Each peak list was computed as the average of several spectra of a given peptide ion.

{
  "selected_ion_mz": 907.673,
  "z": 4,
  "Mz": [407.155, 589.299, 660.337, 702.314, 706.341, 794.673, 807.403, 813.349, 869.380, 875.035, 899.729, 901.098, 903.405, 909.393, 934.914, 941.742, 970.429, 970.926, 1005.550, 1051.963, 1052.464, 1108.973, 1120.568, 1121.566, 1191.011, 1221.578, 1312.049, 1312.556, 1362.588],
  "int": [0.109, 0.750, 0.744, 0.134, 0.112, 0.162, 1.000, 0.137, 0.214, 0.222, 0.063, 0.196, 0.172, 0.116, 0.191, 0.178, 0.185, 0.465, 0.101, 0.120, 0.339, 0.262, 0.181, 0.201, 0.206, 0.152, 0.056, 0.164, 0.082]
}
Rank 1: AHDANFSSRPPNSGGELMAYNYQDVVFAPYGPR
Confidence: 0.90
PTMs: none; Chemical formula: C161H231N45O50S; Explained intensity: 68%; Backbone bonds with an ion: 10 of 32; Stretches of unproven order: A1-L17, Y22-Q23, P29-R33
Matched peaks: b8-NH3(2+) 407.155; y5 589.299; y6 660.337; y12(2+) 706.341; y7 807.403; b17(2+) 869.380; b24(3+) 875.035; parent-NH3(4+) 903.405; b18(2+) 934.914; b19(2+) 970.429; y9 1005.550; b20(2+) 1051.963; b21(2+) 1108.973; y10 1120.568; y10+i 1121.566; b24(2+) 1312.049; b24(2+)+i 1312.556

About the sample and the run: Species of origin: Zea mays. Fragmentation: CID.